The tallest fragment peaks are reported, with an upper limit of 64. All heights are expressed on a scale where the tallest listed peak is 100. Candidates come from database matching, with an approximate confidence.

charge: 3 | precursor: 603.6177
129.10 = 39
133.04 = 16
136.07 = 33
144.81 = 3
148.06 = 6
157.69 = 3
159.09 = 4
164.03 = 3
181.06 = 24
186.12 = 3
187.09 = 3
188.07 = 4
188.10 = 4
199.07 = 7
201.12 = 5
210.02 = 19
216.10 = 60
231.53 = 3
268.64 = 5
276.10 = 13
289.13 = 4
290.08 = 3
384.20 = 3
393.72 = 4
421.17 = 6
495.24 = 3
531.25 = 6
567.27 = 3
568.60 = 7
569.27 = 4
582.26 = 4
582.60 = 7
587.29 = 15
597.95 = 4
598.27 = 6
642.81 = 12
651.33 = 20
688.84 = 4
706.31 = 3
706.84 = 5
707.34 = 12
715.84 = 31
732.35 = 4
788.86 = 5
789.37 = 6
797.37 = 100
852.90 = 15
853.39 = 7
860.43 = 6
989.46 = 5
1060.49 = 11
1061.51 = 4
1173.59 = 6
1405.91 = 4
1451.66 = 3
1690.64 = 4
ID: SQYEQLAEQNRKDAE, secure
Molecular formula: C74H117N23O30 | Error: -1.3 ppm | Cleavages seen: 9 of 14 | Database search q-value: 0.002 | Residues whose order the peaks leave open: S1-Q2, N10-A14
What each peak is: y(13)²⁺ = 797.37, b(2) = 216.10, Imm-Y = 136.07, y(12)²⁺ = 715.84, y(11)²⁺ = 651.33, y(14)-NH3²⁺ = 852.90, y(10)²⁺ = 587.29, y(12)-NH3²⁺ = 707.34, y(11)-NH3²⁺ = 642.81, y(9) = 1060.49, b(2)-NH3 = 199.07, y(1) = 148.06, y(10) = 1173.59, int. QYE = 421.17, y(7) = 860.43, y(13)-NH3²⁺ 13C = 789.37, y(12)-H2O²⁺ = 706.84, y(13)-NH3²⁺ = 788.86, y(8) = 989.46, prec-NH3³⁺ = 597.95, a(2) = 188.10, y(6) = 732.35, y(8)²⁺ = 495.24

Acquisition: Experimental condition: organism: Tityus metuendus; material: crude soluble venom; extract: multi-enzymatic limited digestion (trypsin, Glu-C, chymotrypsin); method: nanoLC-MS/MS, Q Exactive Plus, positive mode, DDA Top12. Spectra were acquired by HCD fragmentation.